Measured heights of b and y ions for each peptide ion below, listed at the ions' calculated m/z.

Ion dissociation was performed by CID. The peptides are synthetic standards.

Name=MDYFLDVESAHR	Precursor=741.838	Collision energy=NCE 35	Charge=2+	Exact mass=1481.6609
m/z	Intensität	Zuordnung
247.075	4	b2
312.178	8	y2
383.215	7	y3
407.196	1	y7++
410.138	28	b3
463.738	5	y8++
470.247	37	y4
537.272	10	y9++
557.206	14	b4
599.290	58	y5
618.804	81	y10++
670.291	15	b5
676.318	13	y11++
698.358	50	y6
785.317	15	b6
813.385	100	y7
884.386	10	b7
926.469	76	y8
1013.428	9	b8
1073.537	29	y9
1100.460	3	b9
1171.498	2	b10
1236.601	5	y10
1308.557	10	b11
1351.628	2	y11
END

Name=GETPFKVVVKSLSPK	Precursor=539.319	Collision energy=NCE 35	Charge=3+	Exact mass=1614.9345
m/z	Intensität	Zuordnung
187.071	10	b2
244.166	8	y2
266.160	1	y5++
288.119	10	b3
330.208	6	y6++
330.671	6	b6++
331.198	6	y3
379.742	7	y7++
380.205	7	b7++
385.172	1	b4
429.740	6	b8++
479.274	8	b9++
531.314	29	y5
532.240	8	b5
542.858	5	y10++
543.321	5	b10++
586.837	3	b11++
616.392	9	y11++
643.379	2	b12++
659.409	22	y6
660.335	7	b6
664.919	100	y12++
686.895	6	b13++
715.443	39	y13++
735.422	5	b14++
758.477	16	y7
759.404	15	b7
857.545	6	y8
858.472	15	b8
956.614	4	y9
957.540	12	b9
1084.709	1	y10
1085.635	3	b10
1231.777	1	y11
END

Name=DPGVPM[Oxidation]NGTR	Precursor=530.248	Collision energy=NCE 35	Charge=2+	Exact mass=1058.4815
m/z	Intensität	Zuordnung
175.119	1	y1
213.087	4	b2
270.108	14	b3
276.167	1	y2
297.637	1	y5++
333.188	1	y3
346.163	6	y6++
369.177	40	b4
395.697	1	y7++
424.208	1	y8++
447.231	1	y4
466.230	1	b5
472.735	6	y9++
594.266	1	y5
613.265	1	b6
691.319	100	y6
727.308	1	b7
784.329	1	b8
790.388	1	y7
847.409	2	y8
885.377	1	b9
944.462	1	y9
END

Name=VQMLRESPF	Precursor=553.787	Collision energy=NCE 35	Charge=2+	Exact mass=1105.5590
m/z	Intensität	Zuordnung
166.086	1	y1
228.134	25	b2
263.139	59	y2
318.161	1	y5++
350.171	6	y3
359.175	8	b3
379.205	1	b6++
422.721	5	b7++
440.223	3	y7++
471.247	19	b8++
472.259	4	b4
479.214	4	y4
504.253	12	y8++
628.360	8	b5
635.315	13	y5
748.399	20	y6
757.403	10	b6
844.435	100	b7
879.439	89	y7
941.487	1	b8
1007.498	1	y8
END

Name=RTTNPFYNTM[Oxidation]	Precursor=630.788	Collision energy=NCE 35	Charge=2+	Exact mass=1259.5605
m/z	Intensität	Zuordnung
258.156	2	b2
267.101	25	y2
359.188	6	b6++
359.204	6	b3
381.144	40	y3
440.719	1	b7++
473.247	100	b4
497.741	1	b8++
544.207	35	y4
548.265	15	b9++
570.299	5	b5
691.276	3	y5
717.368	48	b6
788.328	91	y6
880.431	96	b7
902.371	6	y7
994.474	52	b8
1003.419	3	y8
1095.522	38	b9
END

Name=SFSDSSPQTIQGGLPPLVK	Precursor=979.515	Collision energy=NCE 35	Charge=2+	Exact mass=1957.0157
m/z	Intensität	Zuordnung
322.140	1	b3
359.265	1	y3
437.167	2	b4
456.318	6	y4
511.324	1	y10++
524.199	2	b5
553.371	100	y5
611.231	6	b6
666.455	5	y6
674.403	11	y13++
708.284	1	b7
717.919	2	y14++
723.476	6	y7
761.435	2	y15++
780.498	29	y8
836.342	3	b8
862.465	9	y17++
908.556	49	y9
937.390	6	b9
1021.640	13	y10
1050.474	13	b10
1122.688	10	y11
1178.532	10	b11
1235.554	2	b12
1250.747	2	y12
1292.575	3	b13
1347.799	51	y13
1405.659	63	b14
1434.832	7	y14
1502.712	2	b15
1521.864	2	y15
1636.891	1	y16
1712.849	3	b17
1723.922	1	y17
1811.917	5	b18
END

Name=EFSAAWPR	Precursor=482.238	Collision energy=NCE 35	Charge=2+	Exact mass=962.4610
m/z	Intensität	Zuordnung
175.119	4	y1
265.148	1	y4++
272.172	100	y2
277.118	5	b2
300.666	1	y5++
344.182	6	y6++
364.150	1	b3
435.187	2	b4
458.251	69	y3
506.225	4	b5
529.288	27	y4
600.325	6	y5
687.357	16	y6
692.304	4	b6
789.357	1	b7
834.426	1	y7
END

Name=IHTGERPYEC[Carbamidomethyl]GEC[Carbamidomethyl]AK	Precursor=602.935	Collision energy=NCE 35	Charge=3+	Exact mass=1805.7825
m/z	Intensität	Zuordnung
176.603	1	b3++
205.113	1	b4++
218.150	1	y2
251.150	22	b2
254.115	1	y4++
347.685	1	b6++
352.198	2	b3
362.641	1	y6++
378.181	2	y3
396.212	1	b7++
409.219	1	b4
427.163	1	y7++
477.743	1	b8++
507.223	1	y4
508.694	1	y8++
538.262	1	b5
542.265	1	b9++
557.221	1	y9++
564.245	1	y5
622.280	1	b10++
635.271	2	y10++
650.791	1	b11++
699.792	1	y11++
715.312	1	b12++
724.275	2	y6
728.303	32	y12++
778.827	100	y13++
791.416	1	b7
795.327	1	b13++
830.846	3	b14++
847.357	1	y14++
853.318	1	y7
954.479	1	b8
1016.381	1	y8
1083.522	1	b9
1113.434	1	y9
1243.552	1	b10
1269.535	1	y10
1300.574	1	b11
1429.616	1	b12
END

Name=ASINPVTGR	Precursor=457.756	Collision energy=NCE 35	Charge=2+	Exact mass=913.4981
m/z	Intensität	Zuordnung
159.076	3	b2
175.119	2	y1
232.140	7	y2
265.158	3	y5++
272.160	10	b3
322.180	9	y6++
333.188	10	y3
378.722	39	y7++
386.203	39	b4
422.238	6	y8++
432.257	3	y4
483.256	1	b5
529.309	100	y5
582.325	2	b6
643.352	53	y6
683.372	2	b7
740.394	1	b8
756.436	5	y7
843.468	1	y8
END

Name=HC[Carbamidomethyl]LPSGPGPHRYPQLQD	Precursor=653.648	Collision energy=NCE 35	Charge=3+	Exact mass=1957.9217
m/z	Intensität	Zuordnung
262.103	6	y2
298.097	24	b2
298.136	24	b5++
326.647	1	b6++
375.174	7	b7++
375.187	7	y3
411.181	13	b3
452.211	1	b9++
460.235	1	y7++
503.246	2	y4
508.234	2	b4
577.291	8	y9++
595.266	4	b5
598.791	25	b11++
600.299	72	y5
605.802	4	y10++
652.287	1	b6
680.322	36	b12++
682.839	7	y12++
726.355	5	y13++
728.849	2	b13++
749.340	1	b7
763.362	10	y6
774.881	79	y14++
792.878	60	b14++
806.361	7	b8
831.423	99	y15++
849.420	94	b15++
911.439	100	y16++
913.449	5	b16++
919.463	10	y7
1040.473	1	b10
1056.522	2	y8
1153.575	4	y9
1196.574	1	b11
1210.596	2	y10
1307.649	1	y11
1359.637	1	b12
1364.671	1	y12
1451.703	1	y13
1548.755	1	y14
END

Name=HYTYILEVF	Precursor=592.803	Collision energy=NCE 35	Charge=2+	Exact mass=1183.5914
m/z	Intensität	Zuordnung
166.086	1	y1
265.155	6	y2
283.124	1	b4++
301.130	1	b2
394.197	2	y3
396.208	1	b6++
460.729	20	b7++
507.281	2	y4
510.263	100	b8++
565.241	1	b4
620.365	1	y5
678.325	4	b5
783.429	1	y6
791.409	5	b6
920.451	29	b7
1019.520	14	b8
END